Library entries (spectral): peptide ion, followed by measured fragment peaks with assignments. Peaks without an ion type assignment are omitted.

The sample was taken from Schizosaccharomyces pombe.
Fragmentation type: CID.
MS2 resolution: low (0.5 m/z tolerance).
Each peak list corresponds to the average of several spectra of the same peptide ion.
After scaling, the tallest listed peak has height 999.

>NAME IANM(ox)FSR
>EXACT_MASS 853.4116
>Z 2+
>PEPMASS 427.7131
       m/e  Abundance        Ion
     670.2        999         y5
     335.7        340      y5^2+
     741.2        276         y6
     409.2        275         y3
     418.9        268 prec-H2O^2+
     671.3        209 y5 isotope
     185.1        190         b2
     556.2        105         y4
     262.2         96         y2
     157.2         94 a2 or y1-H2O
     410.1         89 y3 isotope
     371.2         82      y6^2+
     446.1         67         b4
     175.2         38         y1
     299.2         30         b3
     593.2         28         b5
Conf.: secure

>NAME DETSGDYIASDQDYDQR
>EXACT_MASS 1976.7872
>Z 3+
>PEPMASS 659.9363
       m/e  Abundance        Ion
     549.2        999      y9^2+
     867.3        900     y15^2+
     641.5        833     b12^2+
     605.7        464     y10^2+
     863.4        443     b8-H2O
     696.4        434         y5
     881.2        427         b8
     952.4        336         b9
     513.9        333      y8^2+
     768.3        320         b7
     816.9        267     y14^2+
    1026.4        238         y8
     581.1        215         y4
     303.3        215         y2
     882.3        209 b8 isotope
     781.0        187     b14^2+
     418.4        171         y3
     687.3        158     y11^2+
     697.3        153 y5 isotope
     520.4        103     b10^2+
     769.2        102 b7 isotope
Conf.: secure